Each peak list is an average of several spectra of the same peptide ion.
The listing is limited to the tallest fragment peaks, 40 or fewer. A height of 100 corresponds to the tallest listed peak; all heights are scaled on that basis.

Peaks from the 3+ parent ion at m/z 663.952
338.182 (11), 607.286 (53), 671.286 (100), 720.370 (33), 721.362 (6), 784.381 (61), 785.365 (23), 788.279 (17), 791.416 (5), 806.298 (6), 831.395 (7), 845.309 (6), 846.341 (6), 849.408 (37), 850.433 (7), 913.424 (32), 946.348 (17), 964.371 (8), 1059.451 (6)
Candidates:
1. EGVDM[Oxidation]EEGTLEIGM[Oxidation]EYR (0.90)
Mods: oxidation on M5 and oxidation on M14
Elemental formula: C81H128N20O34S2
Calculated mass: 1988.8343 Da
Cleavages seen: 6 of 16
Interpreted peaks: y2 338.182 | y5-CH4SO 607.286 | y5 671.286 | y6-CH4SO 720.370 | y6-CH4SO isotope 721.362 | y6 784.381 | b7-H2O 788.279 | b7 806.298 | b8-H2O 845.309 | y7 913.424 | b9-H2O 946.348 | b9 964.371 | b10-H2O 1059.451

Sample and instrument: Source organism: Zea mays. Fragmentation was done with CID.